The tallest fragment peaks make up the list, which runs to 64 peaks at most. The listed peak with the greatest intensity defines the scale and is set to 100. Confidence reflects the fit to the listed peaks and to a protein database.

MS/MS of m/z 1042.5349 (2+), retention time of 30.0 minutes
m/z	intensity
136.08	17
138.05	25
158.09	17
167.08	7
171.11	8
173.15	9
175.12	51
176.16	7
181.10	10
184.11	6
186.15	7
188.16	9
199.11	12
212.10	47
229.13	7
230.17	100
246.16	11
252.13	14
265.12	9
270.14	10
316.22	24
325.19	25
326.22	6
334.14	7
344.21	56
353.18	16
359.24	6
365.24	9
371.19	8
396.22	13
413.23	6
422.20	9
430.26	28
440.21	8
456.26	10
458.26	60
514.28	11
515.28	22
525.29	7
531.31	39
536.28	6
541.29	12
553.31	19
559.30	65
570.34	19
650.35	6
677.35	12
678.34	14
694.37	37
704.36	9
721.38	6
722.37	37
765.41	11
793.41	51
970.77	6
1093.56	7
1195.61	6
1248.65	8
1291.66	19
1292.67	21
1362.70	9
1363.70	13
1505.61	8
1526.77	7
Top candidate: (tmt)-NNTYAPTATSYTPNLAR
P(correct): 99%
Could also be: none close
PTMs: a TMT 6/10/11-plex tag on the N-terminus
Precursor error: +0.7 ppm
From protein: Gamma-aminobutyric acid receptor subunit alpha-1 (Gabra1, P62813)
Location: 364-380
Measured neutral mass: 2083.055 Da
Stretches of unproven order: P6-T7, A8-T12, P13-N14
Marked peaks:
- 136.08: imm Y
- 158.09: y1-NH3
- 171.11: internal-PT-CO
- 175.12: y1
- 181.10: internal-PT-H2O
- 184.11: internal-PN-CO
- 199.11: internal-PT
- 212.10: internal-PN
- 229.13: y2-NH3
- 230.17: intact tag
- 246.16: y2
- 252.13: internal-APT-H2O
- 265.12: internal-TY
- 270.14: internal-APT
- 316.22: a1
- 325.19: internal-PNL
- 344.21: b1
- 359.24: y3
- 371.19: internal-PTAT
- 396.22: internal-PNLA
- 430.26: a2
- 456.26: y4-NH3
- 458.26: b2
- 531.31: a3
- 541.29: b3-H2O
- 553.31: y5-NH3
- 559.30: b3
- 570.34: y5
- 694.37: a4
- 704.36: b4-H2O
- 722.37: b4
- 765.41: a5
- 793.41: b5
- 1093.56: y10
- 1291.66: y12
- 1292.67: y12 isotope
- 1362.70: y13
- 1363.70: y13 isotope

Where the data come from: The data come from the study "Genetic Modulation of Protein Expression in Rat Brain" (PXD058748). Derived from Rattus norvegicus. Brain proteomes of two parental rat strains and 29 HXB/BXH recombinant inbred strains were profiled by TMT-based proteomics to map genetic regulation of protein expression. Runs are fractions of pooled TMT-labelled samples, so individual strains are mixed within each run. Conditions of this sample: material: whole brain. The proteins had been digested by trypsin. Run on Orbitrap Fusion, fragmented with HCD.